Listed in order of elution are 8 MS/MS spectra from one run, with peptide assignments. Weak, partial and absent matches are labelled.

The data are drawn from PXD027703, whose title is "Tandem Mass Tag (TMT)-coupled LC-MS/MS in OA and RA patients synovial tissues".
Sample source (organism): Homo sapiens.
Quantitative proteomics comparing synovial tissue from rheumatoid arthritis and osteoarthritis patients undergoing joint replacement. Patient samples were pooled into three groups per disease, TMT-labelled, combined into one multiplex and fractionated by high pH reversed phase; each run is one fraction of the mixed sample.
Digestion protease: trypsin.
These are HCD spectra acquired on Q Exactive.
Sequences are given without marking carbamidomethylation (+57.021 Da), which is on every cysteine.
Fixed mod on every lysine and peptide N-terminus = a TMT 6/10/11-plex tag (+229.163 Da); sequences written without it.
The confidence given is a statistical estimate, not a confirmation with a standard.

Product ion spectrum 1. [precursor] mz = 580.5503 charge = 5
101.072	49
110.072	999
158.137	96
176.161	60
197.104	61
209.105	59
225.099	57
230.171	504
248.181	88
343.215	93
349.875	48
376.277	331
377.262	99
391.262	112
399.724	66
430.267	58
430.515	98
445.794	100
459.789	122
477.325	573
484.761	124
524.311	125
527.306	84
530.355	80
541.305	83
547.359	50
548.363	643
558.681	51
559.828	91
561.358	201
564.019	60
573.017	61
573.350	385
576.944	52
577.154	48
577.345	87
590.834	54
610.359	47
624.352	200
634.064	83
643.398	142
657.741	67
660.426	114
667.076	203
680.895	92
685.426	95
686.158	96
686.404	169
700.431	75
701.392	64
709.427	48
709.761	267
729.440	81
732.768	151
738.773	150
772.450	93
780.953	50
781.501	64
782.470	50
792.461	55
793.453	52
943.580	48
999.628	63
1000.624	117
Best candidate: KGHHEAEIKPLAQSHATK
Certainty: moderate, 70%
Competing matches: KGHHEAELKPLAQSHATK (very weak, 25%)
Ion assignments (best match): 101.072 imm Q; 110.072 imm H; 197.104 int SH-CO; 209.105 int HA; 225.099 int SH; 230.171 cleaved tag; 343.215 y4++; 349.875 b5+++; 376.277 y1; 391.262 b3++; 459.789 b4++; 477.325 y2; 524.311 b5++; 530.355 y3-H2O; 548.363 y3; 559.828 b6++; 573.350 b9+++; 576.944 precursor-H2O^5; 624.352 b7++; 643.398 b11+++; 667.076 b12+++; 680.895 b8++; 685.426 y4; 709.761 b13+++; 738.773 b14+++; 772.450 y5

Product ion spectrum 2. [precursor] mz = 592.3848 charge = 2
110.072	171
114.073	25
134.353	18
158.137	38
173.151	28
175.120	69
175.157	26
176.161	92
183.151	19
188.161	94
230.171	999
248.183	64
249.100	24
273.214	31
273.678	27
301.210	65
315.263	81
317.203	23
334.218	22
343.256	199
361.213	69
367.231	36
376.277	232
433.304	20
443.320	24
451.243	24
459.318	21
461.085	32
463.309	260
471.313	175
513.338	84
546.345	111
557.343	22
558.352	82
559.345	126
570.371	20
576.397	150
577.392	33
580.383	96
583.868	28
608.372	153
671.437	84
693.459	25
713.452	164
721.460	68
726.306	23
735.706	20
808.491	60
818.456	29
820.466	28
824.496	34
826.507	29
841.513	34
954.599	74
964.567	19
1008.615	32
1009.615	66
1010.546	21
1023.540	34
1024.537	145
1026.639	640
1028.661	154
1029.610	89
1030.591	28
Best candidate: LGAHLSK
Certainty: strong, 90%
Share of listed intensity explained: 50%
Ion assignments: 110.072 imm H; 230.171 cleaved tag; 315.263 a1; 343.256 b1; 376.277 y1; 443.320 a3; 463.309 y2; 471.313 b3; 576.397 y3; 580.383 a4; 583.868 precursor-NH3++; 608.372 b4; 693.459 a5; 713.452 y4; 721.460 b5; 808.491 b6; 841.513 y6

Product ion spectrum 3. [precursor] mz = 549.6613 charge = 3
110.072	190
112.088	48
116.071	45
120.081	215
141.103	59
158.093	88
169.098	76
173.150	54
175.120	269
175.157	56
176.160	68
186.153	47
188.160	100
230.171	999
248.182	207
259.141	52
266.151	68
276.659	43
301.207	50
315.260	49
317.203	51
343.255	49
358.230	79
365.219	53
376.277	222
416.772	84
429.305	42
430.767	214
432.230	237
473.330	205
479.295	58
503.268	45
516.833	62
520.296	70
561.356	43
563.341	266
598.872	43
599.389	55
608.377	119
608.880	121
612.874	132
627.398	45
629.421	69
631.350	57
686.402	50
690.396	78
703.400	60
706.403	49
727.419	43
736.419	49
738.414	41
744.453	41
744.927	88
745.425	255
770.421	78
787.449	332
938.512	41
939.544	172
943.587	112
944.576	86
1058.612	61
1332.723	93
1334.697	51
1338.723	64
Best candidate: SDAKPPAVFTR
Certainty: very strong, 99%
Share of listed intensity explained: 51%
Ion assignments: 112.088 imm R-NH3; 120.081 imm F; 158.093 y1-NH3; 175.120 y1; 230.171 cleaved tag; 259.141 y2-NH3; 266.151 int PPA; 317.203 b1; 365.219 int PPAV; 430.767 b4++; 432.230 b2; 479.295 b5++; 503.268 b3; 563.341 b7++; 608.377 y9++; 608.880 y9++ M+1; 612.874 b8++; 686.402 b9++; 690.396 y6; 770.421 y7-NH3; 787.449 y7

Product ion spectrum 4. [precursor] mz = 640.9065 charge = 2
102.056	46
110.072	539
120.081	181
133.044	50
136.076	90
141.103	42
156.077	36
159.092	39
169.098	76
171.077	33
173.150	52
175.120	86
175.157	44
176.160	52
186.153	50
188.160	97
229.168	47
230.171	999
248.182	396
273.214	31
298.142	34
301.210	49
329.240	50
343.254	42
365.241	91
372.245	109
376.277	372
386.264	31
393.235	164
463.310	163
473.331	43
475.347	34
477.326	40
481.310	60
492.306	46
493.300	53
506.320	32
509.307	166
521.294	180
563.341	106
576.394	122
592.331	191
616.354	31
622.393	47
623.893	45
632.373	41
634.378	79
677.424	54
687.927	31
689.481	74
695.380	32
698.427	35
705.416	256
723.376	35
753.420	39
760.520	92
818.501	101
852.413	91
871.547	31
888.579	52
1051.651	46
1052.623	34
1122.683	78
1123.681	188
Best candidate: YQALLSK
Certainty: very strong, 99%
Share of listed intensity explained: 48%
Ion assignments: 136.076 imm Y; 230.171 cleaved tag; 365.241 a1; 372.245 y5-NH3++; 376.277 y1; 393.235 b1; 463.310 y2; 493.300 a2; 521.294 b2; 576.394 y3; 592.331 b3; 677.424 a4; 689.481 y4; 705.416 b4; 760.520 y5; 818.501 b5; 871.547 y6-NH3; 888.579 y6

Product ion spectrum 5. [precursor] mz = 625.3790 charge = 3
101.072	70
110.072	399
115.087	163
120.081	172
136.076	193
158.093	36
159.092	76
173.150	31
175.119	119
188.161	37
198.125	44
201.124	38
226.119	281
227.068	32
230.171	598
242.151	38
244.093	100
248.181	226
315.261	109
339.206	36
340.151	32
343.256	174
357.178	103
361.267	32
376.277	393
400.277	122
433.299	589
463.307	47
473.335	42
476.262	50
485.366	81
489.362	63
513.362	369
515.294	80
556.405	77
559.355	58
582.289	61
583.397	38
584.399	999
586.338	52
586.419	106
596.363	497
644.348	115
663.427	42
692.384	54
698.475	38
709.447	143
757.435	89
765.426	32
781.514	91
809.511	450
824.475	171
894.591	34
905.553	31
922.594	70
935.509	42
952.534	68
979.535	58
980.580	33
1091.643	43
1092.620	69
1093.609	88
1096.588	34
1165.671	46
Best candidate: LGLAPQIQDLYGK
Certainty: very strong, 99%
Share of listed intensity explained: 70%
Ion assignments: 101.072 imm Q; 136.076 imm Y; 198.125 int PQ-CO; 226.119 int PQ; 230.171 cleaved tag; 242.151 int QI; 244.093 int QD; 315.261 a1; 339.206 int PQI; 343.256 b1; 357.178 int IQD; 376.277 y1; 400.277 b2; 433.299 y2; 485.366 a3; 513.362 b3; 556.405 a4; 582.289 int PQIQD; 584.399 b4; 596.363 y3; 709.447 y4; 757.435 y12-H2O++; 781.514 a6; 809.511 b6; 824.475 y5; 922.594 b7; 935.509 y6-NH3; 952.534 y6

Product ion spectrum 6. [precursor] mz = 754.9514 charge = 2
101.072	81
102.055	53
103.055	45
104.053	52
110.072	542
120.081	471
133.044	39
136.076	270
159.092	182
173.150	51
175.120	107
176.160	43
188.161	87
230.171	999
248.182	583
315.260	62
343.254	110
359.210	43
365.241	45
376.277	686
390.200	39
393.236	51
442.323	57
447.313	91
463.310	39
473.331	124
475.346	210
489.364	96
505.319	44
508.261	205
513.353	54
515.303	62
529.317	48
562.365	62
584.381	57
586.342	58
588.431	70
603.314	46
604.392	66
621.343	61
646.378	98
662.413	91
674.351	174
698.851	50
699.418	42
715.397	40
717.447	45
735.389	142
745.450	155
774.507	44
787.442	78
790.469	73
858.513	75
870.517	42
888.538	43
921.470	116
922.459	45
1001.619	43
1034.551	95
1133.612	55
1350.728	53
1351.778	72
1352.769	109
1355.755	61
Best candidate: YDLNWLVK
Certainty: very strong, 99%
Share of listed intensity explained: 42%
Ion assignments: 136.076 imm Y; 159.092 imm W; 230.171 cleaved tag; 365.241 a1; 376.277 y1; 393.236 b1; 475.346 y2; 508.261 b2; 588.431 y3; 621.343 b3; 735.389 b4; 774.507 y4; 888.538 y5; 921.470 b5; 1001.619 y6; 1034.551 b6; 1133.612 b7

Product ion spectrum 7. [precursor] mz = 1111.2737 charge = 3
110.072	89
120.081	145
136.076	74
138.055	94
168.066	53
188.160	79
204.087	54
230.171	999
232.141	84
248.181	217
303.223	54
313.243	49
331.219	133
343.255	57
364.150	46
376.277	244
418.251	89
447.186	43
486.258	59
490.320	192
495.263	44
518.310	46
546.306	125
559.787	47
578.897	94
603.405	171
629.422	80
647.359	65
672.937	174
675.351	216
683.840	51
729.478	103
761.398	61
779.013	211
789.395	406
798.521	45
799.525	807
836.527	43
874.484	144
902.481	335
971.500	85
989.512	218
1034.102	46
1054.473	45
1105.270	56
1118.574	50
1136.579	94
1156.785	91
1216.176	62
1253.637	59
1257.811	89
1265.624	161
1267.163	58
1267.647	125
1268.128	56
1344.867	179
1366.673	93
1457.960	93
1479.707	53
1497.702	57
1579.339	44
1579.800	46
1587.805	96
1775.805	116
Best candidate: TSQENISFETMYDVLSTKPVLNK
Certainty: very strong, 99%
Share of listed intensity explained: 79%
Ion assignments: 120.081 imm F; 136.076 imm Y; 230.171 cleaved tag; 303.223 a1; 331.219 b1; 364.150 int SFE; 376.277 y1; 418.251 b2; 490.320 y2; 518.310 a3; 546.306 b3; 578.897 y6++; 603.405 y3; 629.422 y7++; 647.359 a4; 672.937 y8++; 675.351 b4; 729.478 y9++; 761.398 a5; 779.013 y10++; 789.395 b5; 799.525 y5; 836.527 y11++; 874.484 a6; 902.481 b6; 971.500 b7-H2O; 989.512 b7; 1034.102 y14++; 1105.270 precursor-H2O+++; 1118.574 b8-H2O; 1136.579 b8; 1156.785 y6; 1265.624 b9; 1267.163 b18++; 1344.867 y8; 1366.673 b10; 1457.960 y9; 1479.707 b11-H2O; 1497.702 b11; 1775.805 b13

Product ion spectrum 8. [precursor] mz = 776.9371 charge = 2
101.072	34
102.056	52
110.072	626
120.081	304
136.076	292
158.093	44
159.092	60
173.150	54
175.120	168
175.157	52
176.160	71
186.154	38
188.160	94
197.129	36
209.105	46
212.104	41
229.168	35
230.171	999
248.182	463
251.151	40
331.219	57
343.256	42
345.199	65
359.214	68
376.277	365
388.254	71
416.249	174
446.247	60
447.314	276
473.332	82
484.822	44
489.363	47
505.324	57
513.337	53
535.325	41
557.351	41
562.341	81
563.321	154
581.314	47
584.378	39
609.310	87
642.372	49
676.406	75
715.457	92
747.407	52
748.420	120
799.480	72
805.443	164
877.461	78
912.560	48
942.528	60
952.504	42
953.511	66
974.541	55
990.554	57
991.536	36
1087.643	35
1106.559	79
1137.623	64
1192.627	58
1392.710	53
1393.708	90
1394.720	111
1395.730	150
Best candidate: WFLEWDAK
Certainty: very strong, 99%
Share of listed intensity explained: 45%
Ion assignments: 102.056 imm E; 120.081 imm F; 159.092 imm W; 230.171 cleaved tag; 376.277 y1; 388.254 a1; 416.249 b1; 447.314 y2; 535.325 a2; 562.341 y3; 563.321 b2; 676.406 b3; 748.420 y4; 805.443 b4; 877.461 y5; 990.554 y6; 991.536 b5; 1106.559 b6; 1137.623 y7